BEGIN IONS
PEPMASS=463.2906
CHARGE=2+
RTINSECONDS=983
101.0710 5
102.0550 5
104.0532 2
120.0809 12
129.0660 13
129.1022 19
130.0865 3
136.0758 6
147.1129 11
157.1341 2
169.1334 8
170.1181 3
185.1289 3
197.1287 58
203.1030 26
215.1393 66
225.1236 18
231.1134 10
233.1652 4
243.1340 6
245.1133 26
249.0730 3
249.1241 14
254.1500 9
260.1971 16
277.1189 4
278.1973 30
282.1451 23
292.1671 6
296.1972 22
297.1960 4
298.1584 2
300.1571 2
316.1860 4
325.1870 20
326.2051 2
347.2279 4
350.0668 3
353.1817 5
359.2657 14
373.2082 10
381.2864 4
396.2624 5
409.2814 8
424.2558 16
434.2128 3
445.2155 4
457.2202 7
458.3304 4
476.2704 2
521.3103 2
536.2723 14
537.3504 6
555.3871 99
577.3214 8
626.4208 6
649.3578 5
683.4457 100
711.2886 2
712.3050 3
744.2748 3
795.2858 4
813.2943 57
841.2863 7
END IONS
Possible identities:
  EIGAPVVIK, 99%
Calculated monoisotopic mass: 924.5644 Da; Precursor mass error: +2.4 ppm; Intensity explained: 64%; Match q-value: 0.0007; Precursor neutral mass: 924.567 Da; Termini: one end was not made by the enzyme; Residues whose order the peaks leave open: E1-I2
Marked peaks: 683.45: y7, 555.39: y5, 215.14: a2, 197.13: int. PV, 278.20: y5²⁺, 282.15: b3-H2O, 296.20: int. PVV, 325.19: int. GAPV, 129.10: y1-H2O, 225.12: b2-H2O, 260.20: y2, 359.27: y3, 129.07: int. GA, 147.11: y1, 409.28: int. PVVI, 169.13: int. PV-CO, 243.13: b2, 626.42: y6, 101.07: int. GA-CO, 353.18: b4-H2O, 102.06: a1, 458.33: y4, 130.09: y1-NH3, 300.16: b3

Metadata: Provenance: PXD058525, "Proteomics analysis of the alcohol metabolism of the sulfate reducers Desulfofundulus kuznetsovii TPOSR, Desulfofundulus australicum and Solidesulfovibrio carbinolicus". Conditions of this sample: organism: Desulfofundulus kuznetsovii; strain: TPOSR; material: cells; genotype: wild type; treatment: electron donor: butanol; dose: 5 mM; medium: sulfate basal medium with cobalt and vitamin B12; time: mid-exponential phase; setting: 55 °C. The peptides result from digestion with trypsin. Mass spectrometer Orbitrap Exploris 480, fragmentation HCD.